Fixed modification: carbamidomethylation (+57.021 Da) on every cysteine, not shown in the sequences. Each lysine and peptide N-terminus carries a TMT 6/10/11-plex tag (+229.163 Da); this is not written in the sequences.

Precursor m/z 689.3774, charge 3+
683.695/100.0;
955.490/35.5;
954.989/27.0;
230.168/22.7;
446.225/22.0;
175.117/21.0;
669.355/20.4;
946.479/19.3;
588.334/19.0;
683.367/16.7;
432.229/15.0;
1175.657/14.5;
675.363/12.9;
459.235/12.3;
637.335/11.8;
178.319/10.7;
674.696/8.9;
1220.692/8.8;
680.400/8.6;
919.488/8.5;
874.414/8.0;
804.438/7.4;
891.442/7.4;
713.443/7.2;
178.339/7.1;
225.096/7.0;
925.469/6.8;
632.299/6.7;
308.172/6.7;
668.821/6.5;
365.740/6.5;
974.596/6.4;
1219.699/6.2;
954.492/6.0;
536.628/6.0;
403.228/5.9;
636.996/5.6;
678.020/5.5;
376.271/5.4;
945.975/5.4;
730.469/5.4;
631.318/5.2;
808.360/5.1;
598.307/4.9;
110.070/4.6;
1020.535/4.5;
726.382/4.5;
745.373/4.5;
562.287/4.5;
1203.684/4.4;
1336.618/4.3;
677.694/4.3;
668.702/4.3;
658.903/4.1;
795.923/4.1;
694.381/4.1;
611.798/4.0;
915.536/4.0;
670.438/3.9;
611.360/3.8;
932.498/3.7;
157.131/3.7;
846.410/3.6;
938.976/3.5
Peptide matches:
1. GGN(deam)RFEPYANPTKR, probability 80%
Observed mass: 2065.110 Da
Interpreted peaks:
175.117	y1
230.168	whole tag
308.172	b4++
365.740	y4++
446.225	b6++
459.235	b3
536.628	y11+++
588.334	y8++
598.307	b4-NH3
611.798	b9++
668.821	b10++
683.367	precursor-H2O+++
683.695	precursor-NH3+++
713.443	y4-NH3
726.382	y10++
730.469	y4
745.373	b5-NH3
795.923	y11-NH3++
804.438	y11++
874.414	b6-NH3
891.442	b6
1175.657	y8

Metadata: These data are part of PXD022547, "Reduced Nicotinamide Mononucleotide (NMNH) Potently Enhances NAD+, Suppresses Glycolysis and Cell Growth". Sample source (organism): Homo sapiens. Protein digestion was performed with trypsin. MS instrument: Orbitrap Fusion Lumos | fragmentation: HCD.